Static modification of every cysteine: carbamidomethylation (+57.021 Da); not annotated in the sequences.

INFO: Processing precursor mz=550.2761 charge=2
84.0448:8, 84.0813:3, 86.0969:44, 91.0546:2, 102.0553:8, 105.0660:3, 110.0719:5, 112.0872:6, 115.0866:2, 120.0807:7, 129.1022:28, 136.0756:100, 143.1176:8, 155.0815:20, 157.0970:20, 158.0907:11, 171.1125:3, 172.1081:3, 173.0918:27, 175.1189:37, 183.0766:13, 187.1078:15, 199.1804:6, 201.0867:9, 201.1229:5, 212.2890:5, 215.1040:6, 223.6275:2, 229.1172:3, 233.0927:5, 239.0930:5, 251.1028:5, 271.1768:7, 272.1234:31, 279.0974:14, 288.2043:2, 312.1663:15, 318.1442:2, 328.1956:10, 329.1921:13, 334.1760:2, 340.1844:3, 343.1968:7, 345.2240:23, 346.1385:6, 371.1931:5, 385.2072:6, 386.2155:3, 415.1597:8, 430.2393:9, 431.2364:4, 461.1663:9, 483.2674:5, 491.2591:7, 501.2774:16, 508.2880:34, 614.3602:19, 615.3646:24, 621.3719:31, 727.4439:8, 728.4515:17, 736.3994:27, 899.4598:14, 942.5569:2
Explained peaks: 175.1189 (y1 +R); 288.2043 (y2 +I); 345.2240 (y3 +G); 508.2880 (y4 +Y); 621.3719 (y5 +L); 736.3994 (y6 +D); 899.4598 (y7 +Y); 201.0867 (b2 +EA); 158.0907 (y1-NH3); 271.1768 (y2-NH3); 328.1956 (y3-NH3); 491.2591 (y4-NH3); 183.0766 (b2-H2O); 346.1385 (b3-H2O); 461.1663 (b4-H2O); 102.0553 (a1); 173.0918 (a2); 143.1176 (internal-GI-CO); 171.1125 (internal-GI); 201.1229 (internal-DL-CO); 229.1172 (internal-DL); 251.1028 (internal-YD-CO); 279.0974 (internal-YD); 334.1760 (internal-LYG); 84.0448 (E-H2O immonium); 86.0969 (L/I immonium); 112.0872 (R-NH3 immonium); 136.0756 (Y immonium)
Candidate sequences: {"EAYDLYGIR": "99%"}
Modified residues: none
Elemental formula: C50H74N12O16
Calculated monoisotopic mass: 1098.5346 Da
Intensity explained: 58%
Bonds covered: 7 of 8
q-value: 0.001
Precursor neutral mass: 1098.538 Da
Another precursor seems to contribute: GVDVLIATPGR (2+, m/z 549.32): 157.0970 (b2); 272.1234 (b3); 329.1921 (y3); 371.1931 (b4); 430.2393 (y4); 501.2774 (y5); 614.3602 (y6); 727.4439 (y7)

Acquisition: In terms of species, the sample is from Hyphomicrobium sp. MC8b. Recorded for this sample: strain: MC8b; material: cells; medium: mineral minimal medium; time: exponential phase; genome: PRJEB40967. The protease here was trypsin. Measurements were performed with Q Exactive HF as the instrument.